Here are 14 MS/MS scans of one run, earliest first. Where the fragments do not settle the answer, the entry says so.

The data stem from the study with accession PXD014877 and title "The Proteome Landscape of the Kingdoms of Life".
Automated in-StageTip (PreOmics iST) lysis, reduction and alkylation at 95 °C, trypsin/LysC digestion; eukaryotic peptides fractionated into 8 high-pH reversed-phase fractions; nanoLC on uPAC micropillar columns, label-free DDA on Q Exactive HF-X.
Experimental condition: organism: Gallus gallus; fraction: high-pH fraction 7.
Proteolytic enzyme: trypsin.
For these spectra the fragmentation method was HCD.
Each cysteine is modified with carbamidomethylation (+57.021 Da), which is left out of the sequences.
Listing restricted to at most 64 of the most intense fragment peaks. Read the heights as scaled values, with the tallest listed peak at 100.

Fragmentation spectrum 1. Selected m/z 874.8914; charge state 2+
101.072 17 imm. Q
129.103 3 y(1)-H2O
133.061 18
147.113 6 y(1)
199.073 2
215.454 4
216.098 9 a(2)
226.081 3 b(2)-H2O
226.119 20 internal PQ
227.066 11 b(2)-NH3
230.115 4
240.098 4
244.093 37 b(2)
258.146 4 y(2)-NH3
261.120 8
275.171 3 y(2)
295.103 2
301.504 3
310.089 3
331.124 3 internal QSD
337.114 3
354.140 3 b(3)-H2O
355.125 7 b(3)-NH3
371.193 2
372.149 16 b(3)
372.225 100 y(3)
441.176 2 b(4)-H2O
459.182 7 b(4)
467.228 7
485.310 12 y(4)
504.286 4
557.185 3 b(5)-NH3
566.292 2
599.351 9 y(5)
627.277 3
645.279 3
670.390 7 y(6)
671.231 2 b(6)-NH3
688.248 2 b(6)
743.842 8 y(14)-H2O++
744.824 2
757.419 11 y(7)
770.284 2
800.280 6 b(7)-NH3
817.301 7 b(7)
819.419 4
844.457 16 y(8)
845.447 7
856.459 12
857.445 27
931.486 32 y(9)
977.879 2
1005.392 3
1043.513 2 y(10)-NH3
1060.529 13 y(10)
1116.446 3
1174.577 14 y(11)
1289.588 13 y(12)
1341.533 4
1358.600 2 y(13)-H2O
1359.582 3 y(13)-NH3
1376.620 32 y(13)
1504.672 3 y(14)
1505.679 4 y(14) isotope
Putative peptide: DQQSDNESSSANLPQK via the M+1 peak - 0.99
Source protein: SR-related CTD associated factor 11 (SCAF11, A0A8V0YU33)

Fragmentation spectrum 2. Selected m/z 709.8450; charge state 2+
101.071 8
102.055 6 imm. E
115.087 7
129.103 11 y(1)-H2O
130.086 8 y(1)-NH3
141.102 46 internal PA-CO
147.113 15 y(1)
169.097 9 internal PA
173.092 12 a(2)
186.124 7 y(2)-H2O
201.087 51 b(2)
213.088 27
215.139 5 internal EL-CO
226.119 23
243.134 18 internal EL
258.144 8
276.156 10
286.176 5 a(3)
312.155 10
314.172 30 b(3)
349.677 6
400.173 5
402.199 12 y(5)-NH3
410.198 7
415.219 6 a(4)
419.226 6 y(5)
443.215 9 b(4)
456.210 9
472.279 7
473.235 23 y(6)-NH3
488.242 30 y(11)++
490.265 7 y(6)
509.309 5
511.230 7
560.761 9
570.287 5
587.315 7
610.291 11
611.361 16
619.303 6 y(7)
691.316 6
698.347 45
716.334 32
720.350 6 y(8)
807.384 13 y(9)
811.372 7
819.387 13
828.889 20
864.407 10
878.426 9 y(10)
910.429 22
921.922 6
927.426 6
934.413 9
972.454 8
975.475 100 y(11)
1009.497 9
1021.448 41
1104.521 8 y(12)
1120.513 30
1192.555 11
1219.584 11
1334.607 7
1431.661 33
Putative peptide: AELEPASTEASAGGK via the M+1 peak - 0.99
Source protein: DNA polymerase delta subunit 3 (POLD3, Q5ZK28)

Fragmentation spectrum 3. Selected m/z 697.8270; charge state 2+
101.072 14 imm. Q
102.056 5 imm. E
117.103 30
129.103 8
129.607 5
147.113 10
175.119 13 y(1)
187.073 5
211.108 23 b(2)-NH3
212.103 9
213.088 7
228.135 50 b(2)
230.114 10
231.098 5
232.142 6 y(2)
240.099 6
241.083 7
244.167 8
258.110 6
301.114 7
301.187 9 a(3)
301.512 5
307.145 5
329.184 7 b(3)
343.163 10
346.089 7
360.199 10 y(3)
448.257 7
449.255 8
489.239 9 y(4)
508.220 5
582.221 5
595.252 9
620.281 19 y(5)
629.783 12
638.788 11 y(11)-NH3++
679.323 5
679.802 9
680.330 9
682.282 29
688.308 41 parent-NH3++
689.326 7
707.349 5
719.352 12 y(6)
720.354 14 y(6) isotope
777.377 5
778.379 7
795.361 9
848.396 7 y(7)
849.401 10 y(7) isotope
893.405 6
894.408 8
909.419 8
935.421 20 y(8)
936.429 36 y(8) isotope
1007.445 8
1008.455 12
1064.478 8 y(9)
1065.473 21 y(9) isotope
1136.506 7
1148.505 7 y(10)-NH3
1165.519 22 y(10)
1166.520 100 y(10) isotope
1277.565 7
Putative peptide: VQTESEVMEQGR via the M+2 peak - 0.99
Source protein: RAS p21 protein activator 4B (RASA4B, A0A8V1AP00)

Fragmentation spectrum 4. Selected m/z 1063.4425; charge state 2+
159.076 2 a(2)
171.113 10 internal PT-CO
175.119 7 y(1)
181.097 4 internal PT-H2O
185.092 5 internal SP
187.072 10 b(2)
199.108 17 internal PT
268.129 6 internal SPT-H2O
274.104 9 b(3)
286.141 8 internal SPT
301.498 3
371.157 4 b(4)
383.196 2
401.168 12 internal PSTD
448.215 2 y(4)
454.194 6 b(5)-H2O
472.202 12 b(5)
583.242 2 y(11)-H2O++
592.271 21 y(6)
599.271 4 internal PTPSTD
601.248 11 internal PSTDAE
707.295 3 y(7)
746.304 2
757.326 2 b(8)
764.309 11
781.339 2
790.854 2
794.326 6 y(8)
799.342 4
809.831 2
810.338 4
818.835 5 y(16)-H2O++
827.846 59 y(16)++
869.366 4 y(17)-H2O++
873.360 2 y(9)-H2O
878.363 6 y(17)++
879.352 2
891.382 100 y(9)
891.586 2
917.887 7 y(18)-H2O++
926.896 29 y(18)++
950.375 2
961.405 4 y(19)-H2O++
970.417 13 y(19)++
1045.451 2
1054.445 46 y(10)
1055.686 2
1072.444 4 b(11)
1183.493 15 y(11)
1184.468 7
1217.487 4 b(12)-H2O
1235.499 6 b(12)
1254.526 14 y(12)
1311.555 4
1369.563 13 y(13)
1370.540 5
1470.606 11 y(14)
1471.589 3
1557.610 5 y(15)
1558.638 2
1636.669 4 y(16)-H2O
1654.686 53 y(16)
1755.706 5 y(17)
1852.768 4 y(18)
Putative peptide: DASPTPSTDAEYPSN[+0.9840]GSSADR - 0.99
Source protein: Cytoplasmic protein (NCK1, F1P4Q4)

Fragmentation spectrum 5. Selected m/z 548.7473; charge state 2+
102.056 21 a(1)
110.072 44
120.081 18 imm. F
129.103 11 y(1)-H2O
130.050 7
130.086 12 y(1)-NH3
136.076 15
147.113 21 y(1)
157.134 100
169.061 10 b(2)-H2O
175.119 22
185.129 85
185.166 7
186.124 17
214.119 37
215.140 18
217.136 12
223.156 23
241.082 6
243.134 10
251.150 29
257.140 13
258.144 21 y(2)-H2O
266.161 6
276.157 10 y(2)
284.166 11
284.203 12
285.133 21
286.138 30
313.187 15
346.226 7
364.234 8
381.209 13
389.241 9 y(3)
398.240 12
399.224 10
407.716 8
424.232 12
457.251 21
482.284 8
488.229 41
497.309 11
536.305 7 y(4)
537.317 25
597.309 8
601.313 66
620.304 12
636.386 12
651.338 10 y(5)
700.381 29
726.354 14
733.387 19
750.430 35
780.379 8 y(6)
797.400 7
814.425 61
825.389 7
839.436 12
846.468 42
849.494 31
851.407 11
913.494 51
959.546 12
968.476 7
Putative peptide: EGEEDFLEK via the M+1 peak - 0.90

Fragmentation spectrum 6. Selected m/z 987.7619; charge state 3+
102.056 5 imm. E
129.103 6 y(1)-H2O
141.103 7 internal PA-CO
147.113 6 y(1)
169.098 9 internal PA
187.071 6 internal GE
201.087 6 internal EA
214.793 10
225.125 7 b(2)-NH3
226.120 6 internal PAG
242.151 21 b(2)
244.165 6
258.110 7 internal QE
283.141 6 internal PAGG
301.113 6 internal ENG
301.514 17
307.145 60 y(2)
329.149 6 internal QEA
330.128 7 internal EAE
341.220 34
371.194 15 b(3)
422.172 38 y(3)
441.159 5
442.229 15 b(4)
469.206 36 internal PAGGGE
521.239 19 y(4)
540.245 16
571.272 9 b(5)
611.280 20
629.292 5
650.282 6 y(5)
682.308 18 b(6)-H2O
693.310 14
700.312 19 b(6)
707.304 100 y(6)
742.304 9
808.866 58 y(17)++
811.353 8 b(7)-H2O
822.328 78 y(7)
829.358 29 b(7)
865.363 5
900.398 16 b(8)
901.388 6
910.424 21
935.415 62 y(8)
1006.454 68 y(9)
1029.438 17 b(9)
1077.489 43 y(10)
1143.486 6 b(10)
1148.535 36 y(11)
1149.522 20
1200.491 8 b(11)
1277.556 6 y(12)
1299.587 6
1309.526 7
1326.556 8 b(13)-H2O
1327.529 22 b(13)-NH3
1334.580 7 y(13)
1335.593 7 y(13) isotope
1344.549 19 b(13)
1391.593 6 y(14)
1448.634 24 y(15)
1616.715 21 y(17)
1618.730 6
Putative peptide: LQEAEEEAENGGSPAGGGEAAALN[+0.9840]GEVDCK via the M+1 peak - 0.90
Source protein: tRNA (guanine(27)-N(2))-dimethyltransferase (TRMT1L, A0A8V0ZPD7)

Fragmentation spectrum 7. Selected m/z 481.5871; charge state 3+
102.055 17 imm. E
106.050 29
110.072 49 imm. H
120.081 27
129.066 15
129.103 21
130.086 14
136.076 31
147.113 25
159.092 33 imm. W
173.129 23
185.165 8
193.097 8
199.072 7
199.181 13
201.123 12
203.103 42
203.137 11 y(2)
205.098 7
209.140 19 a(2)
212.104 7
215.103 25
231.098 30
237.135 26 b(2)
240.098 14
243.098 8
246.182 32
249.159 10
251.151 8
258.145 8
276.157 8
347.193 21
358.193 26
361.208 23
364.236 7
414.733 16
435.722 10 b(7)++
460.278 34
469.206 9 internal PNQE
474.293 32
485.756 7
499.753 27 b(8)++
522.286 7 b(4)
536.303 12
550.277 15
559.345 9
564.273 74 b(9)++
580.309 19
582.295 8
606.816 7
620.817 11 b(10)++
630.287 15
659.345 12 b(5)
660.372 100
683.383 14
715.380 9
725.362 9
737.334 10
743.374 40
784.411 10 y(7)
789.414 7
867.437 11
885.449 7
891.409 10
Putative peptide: HVVWHPNQELLA - 0.99
Source protein: Probable cytosolic iron-sulfur protein assembly protein CIAO1 (CIAO1, A0A8V0ZD81)
Peptide ends: one end was not made by the enzyme

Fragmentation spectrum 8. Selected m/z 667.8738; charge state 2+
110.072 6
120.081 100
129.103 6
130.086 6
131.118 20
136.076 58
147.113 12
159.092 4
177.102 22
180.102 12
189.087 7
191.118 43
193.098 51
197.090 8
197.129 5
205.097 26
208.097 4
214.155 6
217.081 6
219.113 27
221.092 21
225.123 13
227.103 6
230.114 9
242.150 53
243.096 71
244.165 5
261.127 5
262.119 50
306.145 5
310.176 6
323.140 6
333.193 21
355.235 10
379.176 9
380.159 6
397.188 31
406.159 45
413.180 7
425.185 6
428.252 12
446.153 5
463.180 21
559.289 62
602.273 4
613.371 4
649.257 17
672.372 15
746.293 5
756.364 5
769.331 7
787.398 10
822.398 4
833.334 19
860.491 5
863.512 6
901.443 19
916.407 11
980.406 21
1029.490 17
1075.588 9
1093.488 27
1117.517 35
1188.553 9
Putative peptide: no confident match

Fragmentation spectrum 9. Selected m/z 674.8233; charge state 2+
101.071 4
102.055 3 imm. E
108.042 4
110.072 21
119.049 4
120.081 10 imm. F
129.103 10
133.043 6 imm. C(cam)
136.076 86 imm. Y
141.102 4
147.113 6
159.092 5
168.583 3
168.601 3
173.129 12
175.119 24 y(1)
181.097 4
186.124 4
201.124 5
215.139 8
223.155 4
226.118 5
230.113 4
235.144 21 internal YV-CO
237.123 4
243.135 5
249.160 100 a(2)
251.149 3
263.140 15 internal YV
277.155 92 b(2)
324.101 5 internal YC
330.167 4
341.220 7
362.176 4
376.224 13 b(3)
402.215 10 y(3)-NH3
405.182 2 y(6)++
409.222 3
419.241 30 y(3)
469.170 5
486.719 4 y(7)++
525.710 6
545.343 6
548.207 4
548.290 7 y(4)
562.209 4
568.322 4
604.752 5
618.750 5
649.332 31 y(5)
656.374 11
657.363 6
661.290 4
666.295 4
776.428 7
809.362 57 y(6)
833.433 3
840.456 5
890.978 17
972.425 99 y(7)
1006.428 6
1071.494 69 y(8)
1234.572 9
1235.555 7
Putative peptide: LYVYCTEPFR via the M+1 peak - 0.99
Source protein: Endoplasmic reticulum transmembrane helix translocase (ATP13A1, A0A8V0XGA8)

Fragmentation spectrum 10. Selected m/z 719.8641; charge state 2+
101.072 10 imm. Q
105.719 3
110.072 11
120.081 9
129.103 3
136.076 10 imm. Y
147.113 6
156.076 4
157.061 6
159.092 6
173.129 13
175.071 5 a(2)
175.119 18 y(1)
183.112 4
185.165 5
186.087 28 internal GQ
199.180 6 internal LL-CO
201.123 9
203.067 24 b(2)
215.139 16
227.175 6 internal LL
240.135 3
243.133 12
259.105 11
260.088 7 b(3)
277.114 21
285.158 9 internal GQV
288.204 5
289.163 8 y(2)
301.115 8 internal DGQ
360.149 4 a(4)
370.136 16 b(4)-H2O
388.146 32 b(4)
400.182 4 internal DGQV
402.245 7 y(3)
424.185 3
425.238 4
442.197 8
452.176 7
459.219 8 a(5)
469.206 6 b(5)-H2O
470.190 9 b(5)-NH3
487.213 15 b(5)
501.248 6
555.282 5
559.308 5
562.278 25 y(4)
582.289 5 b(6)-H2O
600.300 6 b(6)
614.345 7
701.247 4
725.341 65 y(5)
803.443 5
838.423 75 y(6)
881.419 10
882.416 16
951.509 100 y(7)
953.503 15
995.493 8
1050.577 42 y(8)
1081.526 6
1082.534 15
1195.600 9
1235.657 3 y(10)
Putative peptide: SDGQVLLYCLNR via the M+1 peak - 0.99
Source protein: Midasin (MDN1, A0A8V0XG49)

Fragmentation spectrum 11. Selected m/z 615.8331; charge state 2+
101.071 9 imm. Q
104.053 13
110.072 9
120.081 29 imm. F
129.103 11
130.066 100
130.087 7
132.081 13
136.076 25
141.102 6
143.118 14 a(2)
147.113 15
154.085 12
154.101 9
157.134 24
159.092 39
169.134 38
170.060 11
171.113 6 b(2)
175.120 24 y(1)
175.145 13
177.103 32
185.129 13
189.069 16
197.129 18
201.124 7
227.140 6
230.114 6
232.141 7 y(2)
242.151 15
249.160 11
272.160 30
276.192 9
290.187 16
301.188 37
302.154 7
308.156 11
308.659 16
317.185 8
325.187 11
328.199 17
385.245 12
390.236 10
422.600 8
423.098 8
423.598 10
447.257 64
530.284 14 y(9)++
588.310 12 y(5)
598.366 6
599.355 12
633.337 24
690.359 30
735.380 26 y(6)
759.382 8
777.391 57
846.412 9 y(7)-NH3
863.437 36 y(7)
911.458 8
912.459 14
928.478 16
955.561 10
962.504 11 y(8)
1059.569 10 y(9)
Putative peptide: GLPVQFELNGR via the M+1 peak - 0.90

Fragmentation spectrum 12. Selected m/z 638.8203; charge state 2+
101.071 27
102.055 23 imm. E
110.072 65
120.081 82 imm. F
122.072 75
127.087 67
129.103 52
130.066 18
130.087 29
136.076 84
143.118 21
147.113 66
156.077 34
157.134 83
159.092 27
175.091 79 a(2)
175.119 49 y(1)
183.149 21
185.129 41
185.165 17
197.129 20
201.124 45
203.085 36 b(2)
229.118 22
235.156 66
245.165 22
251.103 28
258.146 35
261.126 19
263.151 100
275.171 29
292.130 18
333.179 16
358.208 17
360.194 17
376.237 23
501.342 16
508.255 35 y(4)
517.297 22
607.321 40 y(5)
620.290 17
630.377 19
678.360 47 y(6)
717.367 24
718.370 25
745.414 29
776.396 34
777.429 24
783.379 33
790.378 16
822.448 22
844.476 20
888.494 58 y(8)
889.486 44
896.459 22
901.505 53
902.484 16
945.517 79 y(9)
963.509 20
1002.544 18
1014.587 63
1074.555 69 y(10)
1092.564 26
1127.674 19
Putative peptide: AMEGPLAVFGER - 0.99
Source protein: T-complex protein 1 subunit alpha (TCP1, Q5ZMG9)
Peptide ends: one end was not made by the enzyme

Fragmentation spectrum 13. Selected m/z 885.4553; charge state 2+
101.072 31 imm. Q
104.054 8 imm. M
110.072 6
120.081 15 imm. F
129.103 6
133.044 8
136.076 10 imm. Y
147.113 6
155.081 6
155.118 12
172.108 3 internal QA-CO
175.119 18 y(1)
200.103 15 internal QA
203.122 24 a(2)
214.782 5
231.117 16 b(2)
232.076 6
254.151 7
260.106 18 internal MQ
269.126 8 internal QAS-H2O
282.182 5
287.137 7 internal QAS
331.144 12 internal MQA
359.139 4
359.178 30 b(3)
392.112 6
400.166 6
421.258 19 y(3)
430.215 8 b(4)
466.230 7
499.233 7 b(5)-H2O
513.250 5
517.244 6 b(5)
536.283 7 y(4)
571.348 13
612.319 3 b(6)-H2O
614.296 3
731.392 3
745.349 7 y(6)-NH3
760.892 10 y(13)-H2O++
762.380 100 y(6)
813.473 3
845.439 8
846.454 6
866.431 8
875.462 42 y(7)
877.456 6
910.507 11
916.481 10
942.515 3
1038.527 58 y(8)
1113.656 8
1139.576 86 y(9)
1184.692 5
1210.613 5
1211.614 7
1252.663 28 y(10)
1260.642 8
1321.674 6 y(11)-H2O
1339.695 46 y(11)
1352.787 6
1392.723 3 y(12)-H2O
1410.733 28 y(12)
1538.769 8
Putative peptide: VMQASLTYLPEDFVR via the M+1 peak - 0.99

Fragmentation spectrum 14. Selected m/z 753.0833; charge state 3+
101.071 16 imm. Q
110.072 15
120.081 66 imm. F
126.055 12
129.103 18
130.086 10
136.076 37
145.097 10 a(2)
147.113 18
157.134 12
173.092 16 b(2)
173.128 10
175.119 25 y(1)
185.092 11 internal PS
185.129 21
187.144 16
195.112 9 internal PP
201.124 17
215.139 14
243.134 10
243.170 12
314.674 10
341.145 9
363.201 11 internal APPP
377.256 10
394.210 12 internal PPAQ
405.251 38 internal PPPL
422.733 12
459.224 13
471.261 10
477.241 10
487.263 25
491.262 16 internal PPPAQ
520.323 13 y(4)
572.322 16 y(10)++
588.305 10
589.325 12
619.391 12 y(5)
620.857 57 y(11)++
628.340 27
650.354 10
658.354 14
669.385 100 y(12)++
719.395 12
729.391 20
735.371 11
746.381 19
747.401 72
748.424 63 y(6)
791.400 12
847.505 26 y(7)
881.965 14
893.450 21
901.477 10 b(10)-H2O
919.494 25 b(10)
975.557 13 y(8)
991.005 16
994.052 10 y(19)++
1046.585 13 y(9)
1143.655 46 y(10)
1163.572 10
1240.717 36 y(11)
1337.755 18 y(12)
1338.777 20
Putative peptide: TAPPPLPSSAPPPAQVEVVVFR via the M+1 peak - 0.99
Source protein: Chromosome 1 open reading frame 131 (C1orf131, A0A8V0XYU2)